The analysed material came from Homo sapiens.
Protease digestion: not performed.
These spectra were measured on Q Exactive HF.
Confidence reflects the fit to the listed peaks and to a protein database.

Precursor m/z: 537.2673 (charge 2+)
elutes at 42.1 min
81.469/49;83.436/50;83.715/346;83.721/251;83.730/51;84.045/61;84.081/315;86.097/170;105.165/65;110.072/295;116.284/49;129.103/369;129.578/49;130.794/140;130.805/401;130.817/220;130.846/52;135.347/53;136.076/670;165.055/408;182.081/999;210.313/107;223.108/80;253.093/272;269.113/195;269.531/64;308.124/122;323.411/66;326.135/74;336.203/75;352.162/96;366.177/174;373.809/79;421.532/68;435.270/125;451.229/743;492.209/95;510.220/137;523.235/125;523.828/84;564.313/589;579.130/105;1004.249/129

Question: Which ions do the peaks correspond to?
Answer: y1+ (182.08) | y2+ (269.11) | y3+ (326.14) | y5+ (510.22) | b3+ (336.20) | b4+ (451.23) | b5+ (564.31) | y3-H2O+ (308.12) | y5-H2O+ (492.21) | int(HD) (253.09) | int(VHD) (352.16) | int(HDI) (366.18) | imm(L/I) (86.10) | imm(H) (110.07) | imm(Y) (136.08)

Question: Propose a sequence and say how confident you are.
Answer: {"VVHDIPSGSY": "99%"}

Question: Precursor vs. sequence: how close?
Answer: The m/z should be 537.2667 in theory, so the error is +1.0 ppm.

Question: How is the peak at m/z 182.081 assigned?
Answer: mz=182.081; ion=y1+; description=the last residue (Y), charge 1+